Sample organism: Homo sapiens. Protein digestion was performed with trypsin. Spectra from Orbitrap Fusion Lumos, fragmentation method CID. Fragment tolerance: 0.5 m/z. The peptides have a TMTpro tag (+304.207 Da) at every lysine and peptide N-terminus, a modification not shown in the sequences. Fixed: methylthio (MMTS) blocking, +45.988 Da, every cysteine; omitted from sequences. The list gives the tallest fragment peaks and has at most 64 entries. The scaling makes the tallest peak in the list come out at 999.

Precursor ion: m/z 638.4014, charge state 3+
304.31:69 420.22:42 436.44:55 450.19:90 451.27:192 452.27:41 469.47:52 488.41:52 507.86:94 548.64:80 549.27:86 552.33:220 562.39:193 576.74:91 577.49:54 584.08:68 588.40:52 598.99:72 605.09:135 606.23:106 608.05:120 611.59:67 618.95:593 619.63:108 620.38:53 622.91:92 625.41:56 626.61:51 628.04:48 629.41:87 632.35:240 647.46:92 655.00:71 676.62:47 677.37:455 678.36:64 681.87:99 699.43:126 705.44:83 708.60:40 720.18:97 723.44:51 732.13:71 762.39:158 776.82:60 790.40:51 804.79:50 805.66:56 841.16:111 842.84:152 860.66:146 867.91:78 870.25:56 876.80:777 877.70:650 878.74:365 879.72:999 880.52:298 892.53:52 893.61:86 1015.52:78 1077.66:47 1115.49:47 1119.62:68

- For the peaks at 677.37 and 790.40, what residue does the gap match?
  Difference 113.03, in line with leucine or isoleucine (L/I) (residue mass 113.08).

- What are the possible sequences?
    GLSEKLPEK	99%

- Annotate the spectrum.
  y1 at 451.27 | y1+i at 452.27 | b3 or b5^2 at 562.39 | b6^2 at 618.95 | precursor-18^3 at 632.35 | y6^2 at 676.62 | y3 at 677.37 | y3+i at 678.36 | y7^2 at 720.18 | b8^2 at 732.13 | y4 at 790.40

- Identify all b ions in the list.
  b6 and b8.

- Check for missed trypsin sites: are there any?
  The missed-cleavage count is 1, with no cut after K5.

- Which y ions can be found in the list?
  y1, y3, y4, y6 and y7.